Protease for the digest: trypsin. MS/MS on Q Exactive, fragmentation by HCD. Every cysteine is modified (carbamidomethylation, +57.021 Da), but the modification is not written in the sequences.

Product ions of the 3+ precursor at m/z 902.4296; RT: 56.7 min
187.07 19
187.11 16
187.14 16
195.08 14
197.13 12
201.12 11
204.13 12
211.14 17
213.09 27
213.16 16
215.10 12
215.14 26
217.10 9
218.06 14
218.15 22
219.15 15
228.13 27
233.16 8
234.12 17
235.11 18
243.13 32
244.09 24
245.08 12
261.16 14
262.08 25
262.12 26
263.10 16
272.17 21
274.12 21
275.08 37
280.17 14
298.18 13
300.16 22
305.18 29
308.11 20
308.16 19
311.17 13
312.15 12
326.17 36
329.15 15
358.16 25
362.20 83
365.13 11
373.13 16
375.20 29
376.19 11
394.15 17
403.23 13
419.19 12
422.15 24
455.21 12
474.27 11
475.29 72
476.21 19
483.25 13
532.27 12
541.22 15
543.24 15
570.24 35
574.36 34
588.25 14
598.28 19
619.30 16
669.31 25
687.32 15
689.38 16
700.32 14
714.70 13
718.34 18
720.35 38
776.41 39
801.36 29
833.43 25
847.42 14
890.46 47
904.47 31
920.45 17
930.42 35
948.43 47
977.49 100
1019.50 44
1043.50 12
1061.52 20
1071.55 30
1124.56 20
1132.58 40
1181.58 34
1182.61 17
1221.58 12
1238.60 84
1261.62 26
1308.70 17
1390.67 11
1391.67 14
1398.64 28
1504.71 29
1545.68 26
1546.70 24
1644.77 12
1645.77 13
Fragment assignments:
mz,ion
218.15,y2+ +AK
305.18,y3+ +S
362.20,y4+ +G
475.29,y5+ +L
574.36,y6+ +V
689.38,y7+ +D
776.41,y8+ +S
890.46,y9+ +N
977.49,y10+ +S
1124.56,y11+ +F
1181.58,y12+ +G
1238.60,y13+ +G
1398.64,y14+ +C
1644.77,y16+ +VF
588.25,b5+
687.32,b6+ +V
801.36,b7+ +N
948.43,b8+ +F
1061.52,b9+ +I
201.12,y2-NH3+
1221.58,y13-NH3+
213.09,b2-H2O+
326.17,b3-H2O+
455.21,b4-H2O+
570.24,b5-H2O+
669.31,b6-H2O+
930.42,b8-H2O+
1043.50,b9-H2O+
187.11,DV-CO internal
187.14,TL-CO internal
197.13,TL-H2O internal
213.16,IV internal
215.10,DV internal
215.14,TL internal
217.10,FS-H2O internal
218.06,CG internal
233.16,FI-CO internal
234.12,NF-CO internal
235.11,FS internal
243.13,LE internal
245.08,ED internal
261.16,FI internal
262.12,NF internal
275.08,CGG internal
308.11,FC internal
329.15,DVN internal
358.16,LED internal
365.13,FCG internal
375.20,NFI internal
422.15,FCGG internal
474.27,VNFI internal
476.21,DVNF internal
1645.77,y16+ isotope
Hits:
  ETLEDVNFIVFCGGFSNSDVLGSAK 99%
Modified residues: only the fixed ones
Elemental formula: C119H181N29O41S
Mass error: -0.8 ppm
Bond coverage: 18 of 24
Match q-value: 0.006
Order not shown by the fragments: E1-D5, V10-F11, A24-K25